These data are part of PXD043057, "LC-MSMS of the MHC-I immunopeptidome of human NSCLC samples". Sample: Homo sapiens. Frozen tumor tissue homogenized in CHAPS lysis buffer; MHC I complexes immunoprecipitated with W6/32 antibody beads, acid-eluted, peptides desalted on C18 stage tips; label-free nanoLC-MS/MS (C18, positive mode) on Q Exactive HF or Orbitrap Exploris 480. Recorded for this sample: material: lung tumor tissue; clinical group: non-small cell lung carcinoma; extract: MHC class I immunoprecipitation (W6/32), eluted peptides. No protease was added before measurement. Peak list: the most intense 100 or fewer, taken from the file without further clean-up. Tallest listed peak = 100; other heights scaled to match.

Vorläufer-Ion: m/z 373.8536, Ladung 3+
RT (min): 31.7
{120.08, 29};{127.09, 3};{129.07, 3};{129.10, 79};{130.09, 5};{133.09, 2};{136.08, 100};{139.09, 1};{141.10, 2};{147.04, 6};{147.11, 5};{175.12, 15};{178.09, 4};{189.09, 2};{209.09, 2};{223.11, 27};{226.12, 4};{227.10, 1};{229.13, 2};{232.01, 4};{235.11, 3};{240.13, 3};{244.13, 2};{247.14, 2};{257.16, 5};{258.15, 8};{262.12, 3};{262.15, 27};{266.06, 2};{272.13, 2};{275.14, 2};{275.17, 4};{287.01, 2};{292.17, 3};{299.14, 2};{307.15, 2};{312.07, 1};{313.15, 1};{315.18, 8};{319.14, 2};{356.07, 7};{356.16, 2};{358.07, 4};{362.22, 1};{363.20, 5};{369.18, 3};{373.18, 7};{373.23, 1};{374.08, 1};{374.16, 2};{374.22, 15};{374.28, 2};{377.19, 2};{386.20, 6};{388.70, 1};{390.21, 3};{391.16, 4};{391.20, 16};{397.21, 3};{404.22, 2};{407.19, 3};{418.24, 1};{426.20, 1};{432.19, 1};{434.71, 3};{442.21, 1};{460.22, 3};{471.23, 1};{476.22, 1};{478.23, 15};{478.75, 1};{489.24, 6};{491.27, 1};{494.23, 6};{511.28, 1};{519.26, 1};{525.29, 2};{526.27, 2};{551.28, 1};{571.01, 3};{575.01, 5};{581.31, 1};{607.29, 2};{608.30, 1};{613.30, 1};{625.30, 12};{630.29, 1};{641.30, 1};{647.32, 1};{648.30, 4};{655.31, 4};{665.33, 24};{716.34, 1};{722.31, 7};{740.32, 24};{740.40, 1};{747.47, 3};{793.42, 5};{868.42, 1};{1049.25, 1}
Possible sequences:
1) YYKGGFEQK | 99%
Modifications: none | Molecular formula: C53H74N12O15 | Theoretical neutral mass: 1118.5397 Da | Protein's organism: Homo sapiens | Neutral mass: 1118.539 Da
What each peak is: immonium F = 120.08 | y1-H2O+ = 129.10 | y1-NH3+ = 130.09 | immonium Y = 136.08 | y1+ = 147.11 | y2-H2O+ = 257.16 | y2-NH3+ = 258.15 | internal GGF = 262.12 | y2+ = 275.17 | a2+ = 299.14 | y3-H2O+ = 386.20 | y7-NH3++ = 388.70 | internal KGGF = 390.21 | internal GGFE = 391.16 | y7++ = 397.21 | y3+ = 404.22 | y8++ = 478.75 | y4+ = 551.28 | y6-H2O+ = 647.32 | y6-NH3+ = 648.30 | y6+ = 665.33 | b6+ = 716.34 | y7+ = 793.42
Likely interfering peptide: SYKDFSESR, charge 3, m/z 373.51; its peaks: y1+ = 175.12 | y2+ = 262.15 | y3+ = 391.20 | y4+ = 478.23 | b4+ = 494.23 | y5+ = 625.30 | b5+ = 641.30 | y6+ = 740.32 | y7+ = 868.42